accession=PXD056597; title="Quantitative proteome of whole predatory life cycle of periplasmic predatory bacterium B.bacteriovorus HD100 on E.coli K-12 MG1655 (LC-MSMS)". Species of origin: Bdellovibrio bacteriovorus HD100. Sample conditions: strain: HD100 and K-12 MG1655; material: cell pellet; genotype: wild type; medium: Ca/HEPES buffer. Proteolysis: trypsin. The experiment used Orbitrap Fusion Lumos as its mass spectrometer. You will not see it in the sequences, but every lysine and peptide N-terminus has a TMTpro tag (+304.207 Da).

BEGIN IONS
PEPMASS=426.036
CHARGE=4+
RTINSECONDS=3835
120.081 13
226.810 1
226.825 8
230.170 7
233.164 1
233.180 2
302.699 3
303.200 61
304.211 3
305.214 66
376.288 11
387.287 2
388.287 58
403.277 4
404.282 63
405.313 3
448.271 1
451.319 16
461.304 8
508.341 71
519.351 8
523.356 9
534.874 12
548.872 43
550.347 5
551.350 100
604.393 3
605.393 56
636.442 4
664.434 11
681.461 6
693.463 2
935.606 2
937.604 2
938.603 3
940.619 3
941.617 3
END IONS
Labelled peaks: 451.319 y1+; 508.341 y2+; 605.393 y3+; 303.200 y3++; 519.351 y4++; 404.282 b1+; 551.350 b2+; 664.434 b3+; 548.872 b4++; 376.288 a1+; 523.356 a2+; 636.442 a3+; 693.463 int FLK; 120.081 F immonium; 305.214 whole tag
Best candidate: VFLKPGK (very strong, 99%)
Mods: only the fixed ones | Formula: C63[13C]21H140N12[15N]6O17 | Calculated monoisotopic mass: 1700.1170 Da | Bond coverage: 6 of 6 | Protein match: Small ribosomal subunit protein uS9 (rpsI, Q6MQH4) | Protein positions: 21-27 | Species: Bdellovibrio bacteriovorus | Precursor neutral mass: 1700.115 Da | Order taken from the database: none